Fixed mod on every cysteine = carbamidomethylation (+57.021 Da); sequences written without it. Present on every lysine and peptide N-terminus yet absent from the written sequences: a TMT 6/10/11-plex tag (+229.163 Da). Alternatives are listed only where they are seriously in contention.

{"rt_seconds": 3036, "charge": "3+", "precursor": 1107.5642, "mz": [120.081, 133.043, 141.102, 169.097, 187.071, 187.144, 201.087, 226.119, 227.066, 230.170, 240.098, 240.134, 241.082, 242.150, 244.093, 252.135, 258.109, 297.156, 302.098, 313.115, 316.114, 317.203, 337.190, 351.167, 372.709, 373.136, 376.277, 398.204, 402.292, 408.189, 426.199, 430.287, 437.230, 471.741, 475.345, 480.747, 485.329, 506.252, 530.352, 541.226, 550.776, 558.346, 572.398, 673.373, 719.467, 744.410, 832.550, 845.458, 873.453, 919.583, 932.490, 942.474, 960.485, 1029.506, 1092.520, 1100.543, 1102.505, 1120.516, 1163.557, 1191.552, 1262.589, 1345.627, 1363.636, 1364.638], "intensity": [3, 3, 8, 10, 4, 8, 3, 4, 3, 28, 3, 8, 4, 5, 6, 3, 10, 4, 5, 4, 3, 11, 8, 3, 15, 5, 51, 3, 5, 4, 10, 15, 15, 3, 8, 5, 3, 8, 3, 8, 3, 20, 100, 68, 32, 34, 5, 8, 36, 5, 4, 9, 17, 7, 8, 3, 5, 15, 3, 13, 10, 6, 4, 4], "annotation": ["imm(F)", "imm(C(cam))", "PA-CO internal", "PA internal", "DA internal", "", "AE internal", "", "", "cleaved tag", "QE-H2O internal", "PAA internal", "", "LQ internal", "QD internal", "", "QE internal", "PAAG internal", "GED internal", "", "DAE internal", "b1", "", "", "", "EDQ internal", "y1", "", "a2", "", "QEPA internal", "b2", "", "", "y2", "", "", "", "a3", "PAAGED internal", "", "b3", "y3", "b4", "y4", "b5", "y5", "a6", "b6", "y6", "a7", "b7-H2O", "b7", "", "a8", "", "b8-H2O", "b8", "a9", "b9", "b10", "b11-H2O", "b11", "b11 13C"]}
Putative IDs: {"SLQDAESCAATLQEPAAGEDQSLFPVK": "99%"}
Mods: only the fixed ones; Chemical formula: C137[13C]8H232N34[15N]2O50S; Explained intensity: 85%; Bond coverage: 17 of 26; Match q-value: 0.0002; Order taken from the database: L12-Q21

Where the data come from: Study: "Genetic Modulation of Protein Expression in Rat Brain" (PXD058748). Sample from Rattus norvegicus. Sample conditions: material: whole brain. Cleaved with trypsin. Setup: Orbitrap Fusion, HCD.